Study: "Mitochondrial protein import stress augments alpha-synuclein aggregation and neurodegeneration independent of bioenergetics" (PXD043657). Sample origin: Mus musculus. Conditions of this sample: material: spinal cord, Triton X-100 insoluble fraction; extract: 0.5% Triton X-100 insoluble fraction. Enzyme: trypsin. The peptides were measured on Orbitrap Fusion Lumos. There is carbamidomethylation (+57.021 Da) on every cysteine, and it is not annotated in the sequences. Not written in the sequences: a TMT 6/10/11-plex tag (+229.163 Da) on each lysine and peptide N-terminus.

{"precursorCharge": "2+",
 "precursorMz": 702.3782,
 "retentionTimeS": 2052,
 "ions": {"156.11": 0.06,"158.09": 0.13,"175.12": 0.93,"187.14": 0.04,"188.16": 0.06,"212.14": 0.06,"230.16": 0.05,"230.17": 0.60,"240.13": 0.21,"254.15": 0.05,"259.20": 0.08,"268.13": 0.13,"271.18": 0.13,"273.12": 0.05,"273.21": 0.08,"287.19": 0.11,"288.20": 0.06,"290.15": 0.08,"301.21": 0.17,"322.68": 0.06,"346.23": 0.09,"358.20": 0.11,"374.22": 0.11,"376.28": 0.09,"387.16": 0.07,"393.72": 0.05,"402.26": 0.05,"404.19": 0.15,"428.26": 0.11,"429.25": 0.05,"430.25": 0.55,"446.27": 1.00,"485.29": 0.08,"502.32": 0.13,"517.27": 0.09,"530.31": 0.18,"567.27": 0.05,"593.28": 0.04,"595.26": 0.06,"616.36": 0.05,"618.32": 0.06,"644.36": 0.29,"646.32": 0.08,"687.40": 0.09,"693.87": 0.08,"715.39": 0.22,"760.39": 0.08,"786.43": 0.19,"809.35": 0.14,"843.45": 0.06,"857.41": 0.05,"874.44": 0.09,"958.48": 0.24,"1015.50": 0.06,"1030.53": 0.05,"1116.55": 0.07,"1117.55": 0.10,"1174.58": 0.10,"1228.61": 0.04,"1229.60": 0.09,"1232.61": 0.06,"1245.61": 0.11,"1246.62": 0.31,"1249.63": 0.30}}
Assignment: GSGVNAAGDGTIR (firm)
Chemical formula: C54[13C]4H99N18[15N]O21; Precursor error: +3.6 ppm; Explained intensity: 59%; Cleavages seen: 11 of 12; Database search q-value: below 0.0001; From protein: Protein-glutamine gamma-glutamyltransferase K (Tgm1, Q9JLF6)
Annotation:
- 175.12: y1
- 288.20: y2
- 446.27: y4
- 618.32: y6
- 760.39: y8
- 874.44: y9
- 1030.53: y11
- 1117.55: y12
- 287.19: b1
- 374.22: b2
- 530.31: b4
- 644.36: b5
- 715.39: b6
- 786.43: b7
- 843.45: b8
- 958.48: b9
- 1015.50: b10
- 1116.55: b11
- 158.09: y1-NH3
- 271.18: y2-NH3
- 428.26: y4-H2O
- 429.25: y4-NH3
- 857.41: y9-NH3
- 259.20: a1
- 346.23: a2
- 502.32: a4
- 616.36: a5
- 687.40: a6
- 230.17: whole tag